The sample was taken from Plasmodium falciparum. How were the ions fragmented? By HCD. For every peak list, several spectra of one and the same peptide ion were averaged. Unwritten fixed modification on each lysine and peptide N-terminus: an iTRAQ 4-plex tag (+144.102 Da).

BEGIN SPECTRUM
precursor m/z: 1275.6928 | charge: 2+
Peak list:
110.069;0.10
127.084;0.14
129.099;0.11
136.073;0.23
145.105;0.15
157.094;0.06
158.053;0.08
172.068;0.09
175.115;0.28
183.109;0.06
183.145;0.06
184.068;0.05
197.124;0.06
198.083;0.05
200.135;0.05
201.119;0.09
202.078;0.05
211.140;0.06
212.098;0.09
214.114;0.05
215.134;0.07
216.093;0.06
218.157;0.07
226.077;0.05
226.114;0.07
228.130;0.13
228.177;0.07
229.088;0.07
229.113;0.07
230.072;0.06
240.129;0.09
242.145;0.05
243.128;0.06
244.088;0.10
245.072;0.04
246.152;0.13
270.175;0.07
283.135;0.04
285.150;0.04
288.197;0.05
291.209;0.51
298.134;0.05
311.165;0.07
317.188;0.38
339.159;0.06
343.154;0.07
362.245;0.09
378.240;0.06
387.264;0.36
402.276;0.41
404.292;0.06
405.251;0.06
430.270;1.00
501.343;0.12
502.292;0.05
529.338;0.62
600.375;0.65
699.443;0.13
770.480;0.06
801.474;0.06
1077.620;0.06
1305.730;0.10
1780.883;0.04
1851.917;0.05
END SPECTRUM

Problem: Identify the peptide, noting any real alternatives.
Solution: TALVAVASGSEDVEYITVVDVLR [0.99]

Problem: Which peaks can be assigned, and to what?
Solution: 175.12 y1+; 288.20 y2+; 387.26 y3+; 502.29 y4+; 801.47 y7+; 1077.62 y9+; 1305.73 y11+; 1780.88 y16+; 1851.92 y17+; 246.15 b1+; 317.19 b2+; 430.27 b3+; 529.34 b4+; 600.38 b5+; 699.44 b6+; 770.48 b7+; 218.16 a1+; 402.28 a3+; 501.34 a4+; 183.11 internal-TV-H2O; 197.12 internal-IT-H2O; 198.08 internal-ASG-H2O; 201.12 internal-TV; 215.13 internal-IT; 216.09 internal-ASG; 229.11 internal-VE; 242.15 internal-AVA; 245.07 internal-ED; 270.18 internal-VAV; 136.07 imm(Y); 145.11 tag ion

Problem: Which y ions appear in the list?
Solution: y1, y2, y3, y4, y7, y9, y11, y16 and y17.

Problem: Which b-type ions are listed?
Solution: b1, b2, b3, b4, b5, b6 and b7.